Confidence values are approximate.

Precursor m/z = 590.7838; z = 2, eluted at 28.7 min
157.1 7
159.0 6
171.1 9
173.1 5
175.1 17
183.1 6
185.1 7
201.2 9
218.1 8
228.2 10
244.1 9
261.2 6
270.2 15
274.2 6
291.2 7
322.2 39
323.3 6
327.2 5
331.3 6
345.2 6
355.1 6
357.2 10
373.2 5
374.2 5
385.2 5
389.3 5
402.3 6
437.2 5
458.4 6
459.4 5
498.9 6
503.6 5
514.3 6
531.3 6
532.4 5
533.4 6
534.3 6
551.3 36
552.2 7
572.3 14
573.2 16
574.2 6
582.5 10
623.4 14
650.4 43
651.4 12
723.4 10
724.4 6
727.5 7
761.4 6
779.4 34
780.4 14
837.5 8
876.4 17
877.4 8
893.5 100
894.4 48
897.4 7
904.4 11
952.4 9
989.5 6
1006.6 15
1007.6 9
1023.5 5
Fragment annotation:
m/z 322.2: y2 +FR
m/z 437.2: y3 +D
m/z 551.3: y4 +N
m/z 650.4: y5 +V
m/z 779.4: y6 +E
m/z 893.5: y7 +N
m/z 1006.6: y8 +I
m/z 402.3: b4
m/z 531.3: b5 +E
m/z 533.4: y4-18
m/z 534.3: y4-17
m/z 761.4: y6-18
m/z 876.4: y7-17
m/z 270.2: b3-18
m/z 385.2: b4-17
m/z 514.3: b5-17
m/z 175.1: b2 or y1
m/z 552.2: y4 isotope
m/z 651.4: y5 isotope
m/z 780.4: y6 isotope
m/z 877.4: y7-17 isotope
m/z 894.4: y7 isotope
m/z 1007.6: y8 isotope
Possible identities: {"SSINEVNDFR": "99%"}
PTMs: none | Monoisotopic mass: 1179.5520 Da | Precursor mass error: +0.9 ppm | Bonds covered: 7 of 9 | Precursor neutral mass: 1179.553 Da

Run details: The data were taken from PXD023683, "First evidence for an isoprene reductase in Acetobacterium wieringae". The proteins were cleaved with trypsin. Mass spectrometer Orbitrap Fusion Lumos, fragmentation HCD. Fragment masses are of low resolution, good to about 0.5 m/z.